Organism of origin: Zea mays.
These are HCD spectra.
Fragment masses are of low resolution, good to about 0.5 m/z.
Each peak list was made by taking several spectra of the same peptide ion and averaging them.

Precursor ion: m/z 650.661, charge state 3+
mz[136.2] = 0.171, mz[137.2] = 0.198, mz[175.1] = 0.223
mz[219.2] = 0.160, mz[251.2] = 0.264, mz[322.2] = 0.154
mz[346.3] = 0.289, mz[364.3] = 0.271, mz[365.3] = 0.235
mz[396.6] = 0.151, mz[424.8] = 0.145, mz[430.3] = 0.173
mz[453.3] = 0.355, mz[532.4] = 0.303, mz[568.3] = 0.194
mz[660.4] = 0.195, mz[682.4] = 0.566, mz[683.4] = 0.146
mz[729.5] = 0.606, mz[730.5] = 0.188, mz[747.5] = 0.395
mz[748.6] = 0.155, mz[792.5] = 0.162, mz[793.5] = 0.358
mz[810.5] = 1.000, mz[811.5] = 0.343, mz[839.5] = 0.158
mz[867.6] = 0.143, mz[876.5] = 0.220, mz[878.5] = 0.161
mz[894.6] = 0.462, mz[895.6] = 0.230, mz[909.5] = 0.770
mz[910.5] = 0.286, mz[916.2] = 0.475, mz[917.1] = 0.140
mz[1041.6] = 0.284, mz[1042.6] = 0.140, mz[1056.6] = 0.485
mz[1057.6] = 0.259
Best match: HLLPAAGSFFVQNDMFR, probability 99%
Monoisotopic mass: 1948.9618 Da
Cleavages seen: 13 of 16
Residues the ladder does not order: H1-L2, P4-A5, A6-G7
What each peak is:
mz[136.2] = 0.171 = unknown, mz[137.2] = 0.198 = unknown, mz[175.1] = 0.223 = y1
mz[219.2] = 0.160 = unknown, mz[251.2] = 0.264 = b2, mz[322.2] = 0.154 = y2
mz[346.3] = 0.289 = b3-H2O, mz[364.3] = 0.271 = b3, mz[365.3] = 0.235 = unknown
mz[396.6] = 0.151 = unknown, mz[424.8] = 0.145 = unknown, mz[430.3] = 0.173 = unknown
mz[453.3] = 0.355 = y3, mz[532.4] = 0.303 = b5, mz[568.3] = 0.194 = y4
mz[660.4] = 0.195 = b7, mz[682.4] = 0.566 = y5, mz[683.4] = 0.146 = y5 13C
mz[729.5] = 0.606 = b8-H2O, mz[730.5] = 0.188 = b8-H2O 13C, mz[747.5] = 0.395 = b8
mz[748.6] = 0.155 = b8 13C, mz[792.5] = 0.162 = y6-H2O, mz[793.5] = 0.358 = unknown
mz[810.5] = 1.000 = y6, mz[811.5] = 0.343 = y6 13C, mz[839.5] = 0.158 = unknown
mz[867.6] = 0.143 = unknown, mz[876.5] = 0.220 = b9-H2O, mz[878.5] = 0.161 = unknown
mz[894.6] = 0.462 = b9, mz[895.6] = 0.230 = b9 13C, mz[909.5] = 0.770 = y7
mz[910.5] = 0.286 = y7 13C, mz[916.2] = 0.475 = unknown, mz[917.1] = 0.140 = unknown
mz[1041.6] = 0.284 = b10, mz[1042.6] = 0.140 = b10 13C, mz[1056.6] = 0.485 = y8
mz[1057.6] = 0.259 = y8 13C